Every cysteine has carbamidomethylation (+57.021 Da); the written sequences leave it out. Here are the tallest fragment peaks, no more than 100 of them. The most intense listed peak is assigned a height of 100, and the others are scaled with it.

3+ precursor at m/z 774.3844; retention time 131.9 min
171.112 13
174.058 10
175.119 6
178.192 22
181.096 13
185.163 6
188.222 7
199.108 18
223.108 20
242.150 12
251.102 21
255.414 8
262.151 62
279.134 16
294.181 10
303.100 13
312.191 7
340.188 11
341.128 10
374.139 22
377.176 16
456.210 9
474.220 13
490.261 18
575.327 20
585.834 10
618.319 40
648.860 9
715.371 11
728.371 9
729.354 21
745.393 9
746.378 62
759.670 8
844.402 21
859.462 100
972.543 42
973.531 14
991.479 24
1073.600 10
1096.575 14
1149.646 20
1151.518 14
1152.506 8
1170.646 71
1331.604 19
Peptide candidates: {"IGSSELQEFCPTILQQLDSR": "almost certain"}
Modified residues: only the fixed ones
Chemical formula: C99H161N27O35S
Calculated monoisotopic mass: 2320.1369 Da
Error: -2.4 ppm
Cleavages seen: 15 of 19
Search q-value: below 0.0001
Protein's organism: Homo sapiens
Residues whose order the peaks leave open: I1-G2, S3-E5, L6-Q7
Ion assignments:
y1 +R: 175.119
y2 +S: 262.151
y3 +D: 377.176
y4 +L: 490.261
y5 +Q: 618.319
y6 +Q: 746.378
y7 +L: 859.462
y8 +I: 972.543
y9 +T: 1073.600
y10 +P: 1170.646
y10^2: 585.834
b2 +IG: 171.112
b5 +SSE: 474.220
b7 +LQ: 715.371
b8 +E: 844.402
b9 +F: 991.479
y6-18: 728.371
y6-17: 729.354
b5-18: 456.210
b12-18: 1331.604
internal PT-18: 181.096
internal PT: 199.108
internal LQ: 242.150
internal PTI-18: 294.181
internal PTI: 312.191

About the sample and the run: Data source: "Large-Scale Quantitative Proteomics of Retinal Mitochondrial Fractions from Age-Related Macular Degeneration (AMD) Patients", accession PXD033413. Biological source: Homo sapiens. Label-free quantitative proteomics of organelle (mitochondria)-enriched fractions of retinal pigment epithelium from human donor eyes, comparing donors without AMD (Minnesota Grading System stage 1) with donors with early AMD (stage 2). The aim is to find dysregulation of the RPE mitochondrial proteome during the transition from healthy aging to early AMD. Sample details: material: retinal pigment epithelium, organelle-enriched fraction; clinical group: no AMD (Minnesota Grading System stage 1). Proteins were cut into peptides with trypsin. Measurements were performed with Orbitrap Fusion Lumos as the instrument.